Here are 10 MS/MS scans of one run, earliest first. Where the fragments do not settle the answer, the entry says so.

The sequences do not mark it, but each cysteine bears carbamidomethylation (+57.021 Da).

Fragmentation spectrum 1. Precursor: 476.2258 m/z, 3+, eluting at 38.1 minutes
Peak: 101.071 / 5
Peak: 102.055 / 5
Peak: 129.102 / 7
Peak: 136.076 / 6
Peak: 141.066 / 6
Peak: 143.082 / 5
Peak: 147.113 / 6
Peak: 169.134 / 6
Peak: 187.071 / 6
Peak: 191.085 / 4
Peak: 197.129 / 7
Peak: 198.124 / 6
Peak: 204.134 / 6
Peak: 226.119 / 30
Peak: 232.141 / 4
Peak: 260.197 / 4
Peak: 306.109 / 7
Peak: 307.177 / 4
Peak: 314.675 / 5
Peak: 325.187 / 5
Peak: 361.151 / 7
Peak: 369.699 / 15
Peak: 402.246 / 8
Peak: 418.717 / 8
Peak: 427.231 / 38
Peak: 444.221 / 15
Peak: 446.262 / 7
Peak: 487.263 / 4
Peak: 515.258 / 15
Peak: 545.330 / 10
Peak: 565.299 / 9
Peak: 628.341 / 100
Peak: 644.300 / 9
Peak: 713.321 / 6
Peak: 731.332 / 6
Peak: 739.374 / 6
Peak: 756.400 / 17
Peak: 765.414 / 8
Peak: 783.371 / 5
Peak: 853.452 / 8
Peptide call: not identified
Measured neutral mass: 1425.656 Da
Several fragments fit a peptide of similar m/z: VPQPEGLGR/2 at m/z 476.76, with b2 197.129, y2 232.141, b3 325.187, y4 402.246, y6 628.341, y7 756.400, y8 853.452

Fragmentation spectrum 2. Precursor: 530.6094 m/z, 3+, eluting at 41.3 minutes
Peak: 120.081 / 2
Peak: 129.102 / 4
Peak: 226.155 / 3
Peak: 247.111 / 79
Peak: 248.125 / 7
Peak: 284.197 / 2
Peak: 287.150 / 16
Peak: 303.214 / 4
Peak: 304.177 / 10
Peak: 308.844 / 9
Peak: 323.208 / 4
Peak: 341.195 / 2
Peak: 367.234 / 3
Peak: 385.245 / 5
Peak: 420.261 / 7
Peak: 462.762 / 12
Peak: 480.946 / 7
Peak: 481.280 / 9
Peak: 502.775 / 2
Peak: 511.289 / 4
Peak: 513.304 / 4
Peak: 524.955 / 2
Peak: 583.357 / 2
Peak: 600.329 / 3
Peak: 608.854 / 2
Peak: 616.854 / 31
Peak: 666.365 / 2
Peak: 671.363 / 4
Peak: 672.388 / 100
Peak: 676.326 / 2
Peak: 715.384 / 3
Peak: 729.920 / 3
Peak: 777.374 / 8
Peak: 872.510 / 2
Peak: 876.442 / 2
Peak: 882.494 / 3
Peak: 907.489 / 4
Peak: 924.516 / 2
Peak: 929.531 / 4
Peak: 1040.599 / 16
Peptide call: no peptide assigned
Measured neutral mass: 1588.806 Da

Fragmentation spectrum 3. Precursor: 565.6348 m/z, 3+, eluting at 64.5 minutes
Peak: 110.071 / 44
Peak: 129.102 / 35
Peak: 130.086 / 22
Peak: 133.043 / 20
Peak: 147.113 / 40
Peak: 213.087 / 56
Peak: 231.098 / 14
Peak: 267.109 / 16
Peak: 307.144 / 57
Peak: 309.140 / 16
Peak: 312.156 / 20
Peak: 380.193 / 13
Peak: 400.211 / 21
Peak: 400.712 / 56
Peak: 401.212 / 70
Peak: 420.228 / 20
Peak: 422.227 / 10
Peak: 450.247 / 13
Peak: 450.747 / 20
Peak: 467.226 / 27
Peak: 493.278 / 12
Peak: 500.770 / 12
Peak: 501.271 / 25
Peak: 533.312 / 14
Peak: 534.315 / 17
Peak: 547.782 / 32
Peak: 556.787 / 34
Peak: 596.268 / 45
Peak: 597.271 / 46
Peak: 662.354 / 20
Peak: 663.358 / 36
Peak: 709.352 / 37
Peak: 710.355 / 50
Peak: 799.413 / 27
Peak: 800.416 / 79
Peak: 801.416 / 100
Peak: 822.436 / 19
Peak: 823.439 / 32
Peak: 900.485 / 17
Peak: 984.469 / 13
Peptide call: LFGEVTRPTNSKSMK (moderate, 65%); alternatively something unlisted (very low, 35%)
Measured neutral mass: 1693.883 Da
Matched peaks:
129.102	y1-H2O
130.086	y1-NH3
147.113	y1
450.747	b8²⁺
493.278	y4
501.271	b9²⁺
709.352	y13-NH3²⁺
900.485	b8

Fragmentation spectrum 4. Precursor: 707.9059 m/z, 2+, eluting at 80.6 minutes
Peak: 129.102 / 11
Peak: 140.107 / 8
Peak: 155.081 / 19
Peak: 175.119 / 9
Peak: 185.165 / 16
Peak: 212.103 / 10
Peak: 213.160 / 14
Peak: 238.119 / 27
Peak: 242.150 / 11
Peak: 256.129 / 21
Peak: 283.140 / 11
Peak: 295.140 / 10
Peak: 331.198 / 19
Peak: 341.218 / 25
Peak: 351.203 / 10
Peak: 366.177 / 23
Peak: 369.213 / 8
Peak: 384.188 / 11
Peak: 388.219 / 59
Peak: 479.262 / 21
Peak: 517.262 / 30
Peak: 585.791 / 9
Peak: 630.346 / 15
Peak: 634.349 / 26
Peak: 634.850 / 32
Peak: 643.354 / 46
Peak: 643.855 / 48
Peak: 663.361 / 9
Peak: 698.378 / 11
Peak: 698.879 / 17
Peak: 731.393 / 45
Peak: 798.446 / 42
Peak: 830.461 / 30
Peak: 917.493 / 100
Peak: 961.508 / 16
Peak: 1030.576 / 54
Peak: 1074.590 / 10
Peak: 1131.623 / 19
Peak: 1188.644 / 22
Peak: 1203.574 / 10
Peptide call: unknown
Measured neutral mass: 1413.797 Da
Several fragments fit a peptide of similar m/z: AGPGTLSVTIEGPSK/2 at m/z 707.38, with b4 283.140, y3 331.198, b5 384.188, y4 388.219, y5 517.262, y6 630.346, y7 731.393, y8 830.461, y9 917.493, y10 1030.576, y11 1131.623, y12 1188.644

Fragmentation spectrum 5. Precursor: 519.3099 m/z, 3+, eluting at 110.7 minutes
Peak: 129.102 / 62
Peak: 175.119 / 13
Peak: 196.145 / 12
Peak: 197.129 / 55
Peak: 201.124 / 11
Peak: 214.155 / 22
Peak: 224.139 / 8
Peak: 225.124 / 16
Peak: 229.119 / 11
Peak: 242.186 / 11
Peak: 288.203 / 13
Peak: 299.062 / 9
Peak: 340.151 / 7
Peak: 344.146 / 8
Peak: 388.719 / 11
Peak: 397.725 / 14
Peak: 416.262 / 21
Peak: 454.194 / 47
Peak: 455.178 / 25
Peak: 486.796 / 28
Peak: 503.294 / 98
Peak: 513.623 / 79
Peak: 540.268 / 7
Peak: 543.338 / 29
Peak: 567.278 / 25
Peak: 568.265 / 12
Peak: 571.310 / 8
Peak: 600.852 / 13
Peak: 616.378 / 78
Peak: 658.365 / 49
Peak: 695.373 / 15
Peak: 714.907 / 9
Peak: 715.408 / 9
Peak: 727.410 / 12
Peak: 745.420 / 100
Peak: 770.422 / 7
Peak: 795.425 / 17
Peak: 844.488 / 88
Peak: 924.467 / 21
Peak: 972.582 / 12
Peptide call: not identified
Measured neutral mass: 1554.908 Da
Several fragments fit a peptide of similar m/z: QLDDLKVELSQLR/3 at m/z 519.63, with y1 175.119, y2 288.203, y3 416.262, y4 503.294, y5 616.378, y6 745.420, y7 844.488, y8 972.582

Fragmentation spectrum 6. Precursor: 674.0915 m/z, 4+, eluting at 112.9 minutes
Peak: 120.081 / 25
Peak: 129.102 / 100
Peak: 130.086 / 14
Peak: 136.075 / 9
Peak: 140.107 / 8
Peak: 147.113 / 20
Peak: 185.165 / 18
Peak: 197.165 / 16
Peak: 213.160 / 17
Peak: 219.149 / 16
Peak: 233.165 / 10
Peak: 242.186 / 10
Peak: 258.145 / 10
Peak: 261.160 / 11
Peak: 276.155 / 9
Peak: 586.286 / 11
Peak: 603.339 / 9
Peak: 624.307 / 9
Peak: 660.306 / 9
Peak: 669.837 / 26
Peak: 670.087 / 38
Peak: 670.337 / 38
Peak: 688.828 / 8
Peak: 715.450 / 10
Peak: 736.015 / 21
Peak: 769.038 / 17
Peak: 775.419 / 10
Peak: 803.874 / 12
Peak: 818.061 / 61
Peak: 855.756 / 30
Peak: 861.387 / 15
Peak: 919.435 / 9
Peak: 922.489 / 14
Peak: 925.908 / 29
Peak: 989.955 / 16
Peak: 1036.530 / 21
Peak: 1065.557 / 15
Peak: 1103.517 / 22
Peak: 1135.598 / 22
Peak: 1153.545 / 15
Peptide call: no reliable match
Measured neutral mass: 2692.337 Da

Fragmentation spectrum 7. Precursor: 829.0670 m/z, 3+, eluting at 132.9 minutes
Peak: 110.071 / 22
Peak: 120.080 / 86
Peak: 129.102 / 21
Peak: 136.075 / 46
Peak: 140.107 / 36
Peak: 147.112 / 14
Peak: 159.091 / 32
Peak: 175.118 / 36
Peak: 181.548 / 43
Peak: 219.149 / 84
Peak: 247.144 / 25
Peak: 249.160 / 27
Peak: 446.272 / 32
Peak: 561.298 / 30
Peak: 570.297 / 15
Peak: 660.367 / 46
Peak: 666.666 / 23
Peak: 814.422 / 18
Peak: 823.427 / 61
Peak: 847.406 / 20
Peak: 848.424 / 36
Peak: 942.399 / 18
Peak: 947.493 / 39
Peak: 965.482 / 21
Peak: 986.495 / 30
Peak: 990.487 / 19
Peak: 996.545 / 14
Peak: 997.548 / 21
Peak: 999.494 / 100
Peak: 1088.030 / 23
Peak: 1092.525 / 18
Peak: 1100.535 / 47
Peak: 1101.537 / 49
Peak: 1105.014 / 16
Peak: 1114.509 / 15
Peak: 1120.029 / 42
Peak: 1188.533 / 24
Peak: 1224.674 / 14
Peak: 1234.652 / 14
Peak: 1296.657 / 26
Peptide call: unknown
Measured neutral mass: 2484.179 Da
Several fragments fit a peptide of similar m/z: FVDGLM(ox)IHSGDPVNYYVDTAVR/3 at m/z 828.73, with y1 175.118, b2 247.144, y4 446.272, y5 561.298, y6 660.367, y7 823.427, y8 986.495, y9 1100.535, b11 1188.533, y11 1296.657

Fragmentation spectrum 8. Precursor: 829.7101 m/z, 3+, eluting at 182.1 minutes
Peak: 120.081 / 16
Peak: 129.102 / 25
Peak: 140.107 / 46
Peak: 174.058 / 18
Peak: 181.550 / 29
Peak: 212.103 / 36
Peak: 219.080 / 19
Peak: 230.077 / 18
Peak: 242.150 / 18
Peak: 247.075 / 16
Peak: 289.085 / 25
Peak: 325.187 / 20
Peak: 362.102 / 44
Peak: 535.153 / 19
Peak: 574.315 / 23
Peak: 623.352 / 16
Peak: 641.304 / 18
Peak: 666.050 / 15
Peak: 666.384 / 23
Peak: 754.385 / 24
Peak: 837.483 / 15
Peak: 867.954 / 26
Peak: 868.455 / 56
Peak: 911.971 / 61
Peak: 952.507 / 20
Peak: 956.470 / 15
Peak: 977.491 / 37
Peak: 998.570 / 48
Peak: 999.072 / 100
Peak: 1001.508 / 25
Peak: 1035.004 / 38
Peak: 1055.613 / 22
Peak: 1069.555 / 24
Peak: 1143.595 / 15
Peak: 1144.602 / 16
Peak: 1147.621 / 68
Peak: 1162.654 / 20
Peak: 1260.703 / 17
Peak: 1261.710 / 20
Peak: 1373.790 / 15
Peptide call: no confident match
Measured neutral mass: 2486.108 Da

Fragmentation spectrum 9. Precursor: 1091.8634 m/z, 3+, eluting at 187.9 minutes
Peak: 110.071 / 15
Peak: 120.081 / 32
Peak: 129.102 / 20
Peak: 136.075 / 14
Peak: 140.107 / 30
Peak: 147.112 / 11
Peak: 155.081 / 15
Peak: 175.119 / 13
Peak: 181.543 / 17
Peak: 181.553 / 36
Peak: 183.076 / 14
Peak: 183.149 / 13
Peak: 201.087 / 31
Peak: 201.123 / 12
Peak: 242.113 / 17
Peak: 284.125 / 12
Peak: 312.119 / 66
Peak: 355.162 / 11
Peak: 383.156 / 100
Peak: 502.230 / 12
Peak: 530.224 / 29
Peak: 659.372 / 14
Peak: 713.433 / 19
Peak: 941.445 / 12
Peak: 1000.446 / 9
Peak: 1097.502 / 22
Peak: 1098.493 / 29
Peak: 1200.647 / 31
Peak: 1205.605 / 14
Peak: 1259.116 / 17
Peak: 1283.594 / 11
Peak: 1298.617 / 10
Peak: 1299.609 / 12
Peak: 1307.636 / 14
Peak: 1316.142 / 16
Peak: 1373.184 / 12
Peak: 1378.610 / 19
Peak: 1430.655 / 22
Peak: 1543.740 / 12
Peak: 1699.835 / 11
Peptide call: unidentified
Measured neutral mass: 3272.568 Da

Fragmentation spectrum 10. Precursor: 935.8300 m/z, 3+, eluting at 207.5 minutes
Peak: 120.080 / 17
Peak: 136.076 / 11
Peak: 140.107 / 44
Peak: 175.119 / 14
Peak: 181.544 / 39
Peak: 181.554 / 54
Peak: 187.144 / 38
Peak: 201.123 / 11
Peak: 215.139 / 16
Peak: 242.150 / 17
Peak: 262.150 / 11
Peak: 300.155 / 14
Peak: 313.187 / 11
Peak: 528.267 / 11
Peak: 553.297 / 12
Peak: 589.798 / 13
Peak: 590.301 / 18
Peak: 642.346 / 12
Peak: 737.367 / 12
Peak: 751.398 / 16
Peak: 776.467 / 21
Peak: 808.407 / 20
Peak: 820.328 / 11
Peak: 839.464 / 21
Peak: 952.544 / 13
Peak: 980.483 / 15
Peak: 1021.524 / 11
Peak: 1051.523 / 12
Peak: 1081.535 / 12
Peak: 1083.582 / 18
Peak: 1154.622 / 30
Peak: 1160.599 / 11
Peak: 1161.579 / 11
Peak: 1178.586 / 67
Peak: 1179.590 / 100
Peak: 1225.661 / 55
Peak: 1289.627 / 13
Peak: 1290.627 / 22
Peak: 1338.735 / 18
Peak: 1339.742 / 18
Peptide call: none found
Measured neutral mass: 2804.468 Da
Several fragments fit a peptide of similar m/z: AMTTGAIAAMLSTILYSR/2 at m/z 935.99, with y1 175.119, y2 262.150, y7 839.464, y8 952.544, y9 1083.582, y10 1154.622, y11 1225.661

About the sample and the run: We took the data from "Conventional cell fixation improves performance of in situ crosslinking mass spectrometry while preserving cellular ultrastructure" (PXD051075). The study covers Escherichia coli and Homo sapiens. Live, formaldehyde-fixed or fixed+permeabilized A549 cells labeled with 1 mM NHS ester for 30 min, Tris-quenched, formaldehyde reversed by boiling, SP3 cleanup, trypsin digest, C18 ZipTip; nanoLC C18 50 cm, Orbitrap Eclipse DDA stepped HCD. Conditions of this sample: strain: A549; material: cells; treatment: 4% formaldehyde fixation; dose: 1 mM labeling reagent; time: 30 min labeling; medium: Ham's F-12K with 10% FBS. The protease here was trypsin. MS instrument: Orbitrap Eclipse | fragmentation: HCD.